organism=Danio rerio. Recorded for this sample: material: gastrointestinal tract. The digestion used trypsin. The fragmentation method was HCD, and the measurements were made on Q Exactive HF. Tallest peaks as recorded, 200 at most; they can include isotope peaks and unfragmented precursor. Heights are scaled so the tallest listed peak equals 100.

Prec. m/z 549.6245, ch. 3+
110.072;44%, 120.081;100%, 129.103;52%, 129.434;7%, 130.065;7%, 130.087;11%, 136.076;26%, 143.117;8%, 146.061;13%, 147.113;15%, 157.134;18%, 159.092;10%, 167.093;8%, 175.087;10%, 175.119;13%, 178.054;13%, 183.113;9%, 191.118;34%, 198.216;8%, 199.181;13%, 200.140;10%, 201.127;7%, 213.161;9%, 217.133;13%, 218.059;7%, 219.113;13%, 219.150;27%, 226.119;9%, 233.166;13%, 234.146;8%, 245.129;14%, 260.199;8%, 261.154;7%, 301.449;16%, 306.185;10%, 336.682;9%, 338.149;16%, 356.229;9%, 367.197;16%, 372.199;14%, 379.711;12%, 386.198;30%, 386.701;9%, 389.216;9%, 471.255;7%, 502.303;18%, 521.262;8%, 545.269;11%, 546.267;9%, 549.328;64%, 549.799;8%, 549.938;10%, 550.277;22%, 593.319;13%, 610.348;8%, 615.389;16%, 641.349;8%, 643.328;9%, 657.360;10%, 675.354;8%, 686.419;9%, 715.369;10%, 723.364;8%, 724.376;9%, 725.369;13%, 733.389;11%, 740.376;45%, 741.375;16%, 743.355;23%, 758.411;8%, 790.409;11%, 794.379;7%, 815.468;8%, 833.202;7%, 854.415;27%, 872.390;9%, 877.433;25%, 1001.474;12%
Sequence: AFDKPIC(+57.02)EALLNQK, 0.99
Formula: C73H119N19O22S | Calculated monoisotopic mass: 1645.8498 Da | Precursor mass error: +1.1 ppm | Share of listed intensity explained: 26% | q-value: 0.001 | Taxon: Danio rerio | Order not fixed by the main ion series: A1-F2, P5-C7, N12-Q13
Peak assignments: 120.081 is immonium F, 129.103 is y1-H2O+, 130.087 is y1-NH3+, 147.113 is y1+, 191.118 is a2+, 219.113 is b2+, 389.216 is y3+, 502.303 is y4+, 593.319 is y10++, 615.389 is y5+, 657.360 is y11++, 686.419 is y6+, 815.468 is y7+